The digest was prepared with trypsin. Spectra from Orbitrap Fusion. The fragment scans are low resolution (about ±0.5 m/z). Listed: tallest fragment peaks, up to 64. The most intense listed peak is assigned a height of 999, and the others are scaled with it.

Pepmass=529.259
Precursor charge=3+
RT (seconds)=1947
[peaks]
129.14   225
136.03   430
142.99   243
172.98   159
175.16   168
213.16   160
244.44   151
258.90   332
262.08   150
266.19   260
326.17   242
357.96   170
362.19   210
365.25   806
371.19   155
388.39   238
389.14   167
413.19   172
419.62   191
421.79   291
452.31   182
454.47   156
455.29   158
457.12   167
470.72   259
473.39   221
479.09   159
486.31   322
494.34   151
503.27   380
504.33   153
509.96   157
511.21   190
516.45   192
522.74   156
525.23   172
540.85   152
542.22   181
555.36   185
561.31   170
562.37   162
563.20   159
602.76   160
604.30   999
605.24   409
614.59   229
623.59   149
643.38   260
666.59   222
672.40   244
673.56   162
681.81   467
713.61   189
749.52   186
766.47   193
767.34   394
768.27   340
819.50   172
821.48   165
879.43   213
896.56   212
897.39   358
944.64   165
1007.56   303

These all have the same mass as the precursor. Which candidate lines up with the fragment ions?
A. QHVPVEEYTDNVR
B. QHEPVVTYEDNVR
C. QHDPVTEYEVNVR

A: QHVPVEEYTDNVR. Matched b and y ions per candidate: 12 for A, 6 for B and 5 for C.

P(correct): 99%
Matched peaks:
imm Y	136.03
y1	175.16
b2	266.19
b3	365.25
y3-NH3	371.19
y3	388.39
y4	503.27
y4 iso1	504.33
b9++	542.22
b5	561.31
y5	604.30
y5 iso1	605.24
b6-H2O	672.40
y6	767.34
b7	819.50
y7-NH3	879.43
y7	896.56